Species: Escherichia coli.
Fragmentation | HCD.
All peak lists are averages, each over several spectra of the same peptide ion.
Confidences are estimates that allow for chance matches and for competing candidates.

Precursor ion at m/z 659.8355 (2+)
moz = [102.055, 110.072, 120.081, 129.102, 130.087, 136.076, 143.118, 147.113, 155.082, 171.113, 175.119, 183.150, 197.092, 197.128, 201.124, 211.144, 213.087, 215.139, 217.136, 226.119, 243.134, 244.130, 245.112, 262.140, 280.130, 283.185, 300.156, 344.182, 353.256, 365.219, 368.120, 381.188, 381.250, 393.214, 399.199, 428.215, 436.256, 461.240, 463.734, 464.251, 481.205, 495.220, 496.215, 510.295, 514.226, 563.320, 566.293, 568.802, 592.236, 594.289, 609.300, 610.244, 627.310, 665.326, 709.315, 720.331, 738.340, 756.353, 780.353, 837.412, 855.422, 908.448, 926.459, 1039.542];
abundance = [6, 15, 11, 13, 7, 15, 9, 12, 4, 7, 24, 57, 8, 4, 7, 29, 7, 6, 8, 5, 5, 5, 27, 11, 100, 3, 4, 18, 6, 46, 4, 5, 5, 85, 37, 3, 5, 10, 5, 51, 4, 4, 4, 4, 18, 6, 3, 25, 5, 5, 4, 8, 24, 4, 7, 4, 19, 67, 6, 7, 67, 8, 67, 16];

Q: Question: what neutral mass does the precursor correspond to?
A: Mass (neutral) 1317.656 Da, computed as (m/z − 1.00728) × 2.

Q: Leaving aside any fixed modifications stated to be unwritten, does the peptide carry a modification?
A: Reportable modification: yes; cyclisation to pyroglutamate on E1.

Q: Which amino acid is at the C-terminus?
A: The residue is lysine (K).

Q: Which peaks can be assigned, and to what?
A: 147.113 (y1 +K) | 262.140 (y2 +D) | 399.199 (y3 +H) | 514.226 (y4 +D) | 627.310 (y5 +L) | 756.353 (y6 +E) | 855.422 (y7 +V) | 428.215 (y7++) | 926.459 (y8 +A) | 463.734 (y8++) | 1039.542 (y9 +L) | 568.802 (y10++ +P) | 280.130 (b3 +E(-18.01)AP) | 393.214 (b4 +L) | 464.251 (b5 +A) | 563.320 (b6 +V) | 129.102 (y1-H2O) | 130.087 (y1-NH3) | 244.130 (y2-H2O) | 245.112 (y2-NH3) | 381.188 (y3-H2O) | 496.215 (y4-H2O) | 609.300 (y5-H2O) | 738.340 (y6-H2O) | 837.412 (y7-H2O) | 908.448 (y8-H2O) | 155.082 (a2) | 365.219 (a4) | 436.256 (a5) | 143.118 (internal AV-CO) | 171.113 (internal AV) | 183.150 (internal PL-CO) | 211.144 (internal PL) | 215.139 (internal EL-CO) | 243.134 (internal EL) | 300.156 (internal AVE) | 368.120 (internal DHD) | 381.250 (internal PLAV) | 481.205 (internal LDHD) | 495.220 (internal ELDH) | 510.295 (internal PLAVE) | 102.055 (imm. E) | 110.072 (imm. H)

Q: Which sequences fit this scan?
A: E(-18.01)APLAVELDHDK (0.99)

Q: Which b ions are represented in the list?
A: b3, b4, b5 and b6.

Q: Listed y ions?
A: y1, y2, y3, y4, y5, y6, y7, y8, y9 and y10.

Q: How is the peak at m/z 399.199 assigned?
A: The peak at m/z 399.199 is assigned to y3, which represents the last 3 residues (HDK), charge 1+.